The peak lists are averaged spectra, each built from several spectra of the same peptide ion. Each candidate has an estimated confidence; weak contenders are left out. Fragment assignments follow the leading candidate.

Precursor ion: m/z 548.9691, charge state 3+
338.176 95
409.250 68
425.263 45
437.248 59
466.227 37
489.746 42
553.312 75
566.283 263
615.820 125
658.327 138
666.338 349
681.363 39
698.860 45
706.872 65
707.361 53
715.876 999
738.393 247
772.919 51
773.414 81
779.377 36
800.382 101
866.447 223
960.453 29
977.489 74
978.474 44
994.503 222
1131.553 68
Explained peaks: 715.876 y12 2+ | 666.338 y11 2+ | 566.283 y9 2+ | 738.393 y6 | 866.447 y7 | 994.503 y8 | 615.820 y10 2+ | 338.176 internal TVH | 553.312 y4 | 977.489 y8-NH3 | 1131.553 y9 | 706.872 y12-H2O 2+ | 437.248 internal VTVH | 707.361 y12-NH3 2+ | 425.263 y3 | 681.363 y5 | 466.227 internal TVHQ
Call: TLVTVHQQGQQIHR (0.99)
Molecular formula: C70H117N25O21; Theoretical neutral mass: 1643.8856 Da; Intensity explained: 83%; Bond coverage: 10 of 13; Residues whose order the peaks leave open: T1-L2, I12-R14

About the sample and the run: Sample source (organism): Zea mays. Fragmentation | CID.